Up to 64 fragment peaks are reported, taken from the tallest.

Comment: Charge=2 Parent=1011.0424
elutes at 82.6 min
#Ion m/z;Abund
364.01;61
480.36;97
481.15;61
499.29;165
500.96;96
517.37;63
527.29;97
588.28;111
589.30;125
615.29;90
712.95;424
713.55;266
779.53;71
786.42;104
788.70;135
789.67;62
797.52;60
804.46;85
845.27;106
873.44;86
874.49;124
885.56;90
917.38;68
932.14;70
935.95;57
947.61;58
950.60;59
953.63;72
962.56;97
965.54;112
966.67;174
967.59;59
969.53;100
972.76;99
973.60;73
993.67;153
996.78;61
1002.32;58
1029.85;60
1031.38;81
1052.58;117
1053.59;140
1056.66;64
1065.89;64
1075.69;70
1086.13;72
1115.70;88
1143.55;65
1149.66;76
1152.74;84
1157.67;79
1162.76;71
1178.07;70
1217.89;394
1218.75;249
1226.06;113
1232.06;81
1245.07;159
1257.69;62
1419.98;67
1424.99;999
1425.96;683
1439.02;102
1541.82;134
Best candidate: TASITGAYVALVDAVN[Deamidated]WLR
Probability correct: 0.50
Observed mass: 2020.070 Da
Matched peaks: y4 (589.30) | y7 (874.49) | b10-H2O (917.38) | y10 (1157.67)

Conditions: The sample originates from Cutibacterium granulosum DSM 20700. The peptides result from digestion with trypsin. Spectra were recorded on Orbitrap Fusion Lumos using CID fragmentation. Low-resolution MS/MS; allow 0.5 m/z on fragment masses.